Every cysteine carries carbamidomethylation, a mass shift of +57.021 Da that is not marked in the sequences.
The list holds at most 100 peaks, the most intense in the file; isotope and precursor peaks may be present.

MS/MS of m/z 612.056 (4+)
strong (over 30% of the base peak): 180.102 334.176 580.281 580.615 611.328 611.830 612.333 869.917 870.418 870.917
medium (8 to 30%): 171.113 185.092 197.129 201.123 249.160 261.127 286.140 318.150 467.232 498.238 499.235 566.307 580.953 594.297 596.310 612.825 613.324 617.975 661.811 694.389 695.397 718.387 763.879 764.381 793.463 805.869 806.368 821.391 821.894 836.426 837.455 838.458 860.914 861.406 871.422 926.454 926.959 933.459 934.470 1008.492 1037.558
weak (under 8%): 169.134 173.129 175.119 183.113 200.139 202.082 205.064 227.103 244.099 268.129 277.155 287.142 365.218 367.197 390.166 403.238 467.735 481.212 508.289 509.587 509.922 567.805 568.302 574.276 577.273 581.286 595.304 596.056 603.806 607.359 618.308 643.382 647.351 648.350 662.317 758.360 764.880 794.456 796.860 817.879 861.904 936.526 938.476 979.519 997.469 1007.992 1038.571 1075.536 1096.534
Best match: LM(ox)GLYLPDGGHLSHGYATENRK
Est. probability: 0.99
Close rivals: n/a
Modified residues: oxidation on M2; Chemical formula: C107H165N31O33S; Explained intensity: 46%; Backbone bonds with an ion: 11 of 21; Source protein: Serine hydroxymethyltransferase, cytosolic (SHM2, P37291); Protein positions: 129-150; Order taken from the database: L1-M2, G9-S13, G15-Y16, T18-K22
Identified fragments: [(647.351, "y5"), (718.387, "y6"), (938.476, "y8"), (1075.536, "y9"), (763.879, "y14++"), (509.587, "y14+++"), (821.391, "y15++"), (869.917, "y16++"), (580.281, "y16+++"), (926.454, "y17++"), (617.975, "y17+++"), (1007.992, "y18++"), (261.127, "b2"), (318.150, "b3"), (594.297, "b5"), (860.914, "y16-H2O++"), (197.129, "b2-CH4SO"), (643.382, "b6-CH4SO"), (596.056, "parent-CH4SO++++"), (334.176, "int GLY"), (481.212, "int M(ox)GLY"), (577.273, "int PDGGHL"), (509.922, "y14+++ isotope"), (580.615, "y16+++ isotope"), (580.953, "y16+++ 2nd isotope"), (581.286, "y16+++ 3rd isotope"), (595.304, "b5 isotope"), (596.310, "parent-CH4SO++++ isotope"), (618.308, "y17+++ isotope"), (648.350, "y5 isotope"), (764.381, "y14++ isotope"), (764.880, "y14++ 2nd isotope"), (821.894, "y15++ isotope"), (870.418, "y16++ isotope"), (870.917, "y16++ 2nd isotope"), (871.422, "y16++ 3rd isotope"), (926.959, "y17++ isotope"), (1008.492, "y18++ isotope")]

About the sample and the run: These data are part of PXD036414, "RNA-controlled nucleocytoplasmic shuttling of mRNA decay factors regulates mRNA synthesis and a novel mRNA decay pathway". Sample species: Saccharomyces cerevisiae. The sample: treatment: anti-FLAG pull-down (bait Xrn1-FLAG); extract: SDS-PAGE in-gel tryptic digest. The proteins underwent trypsin digestion. Acquisition: HCD on Q Exactive.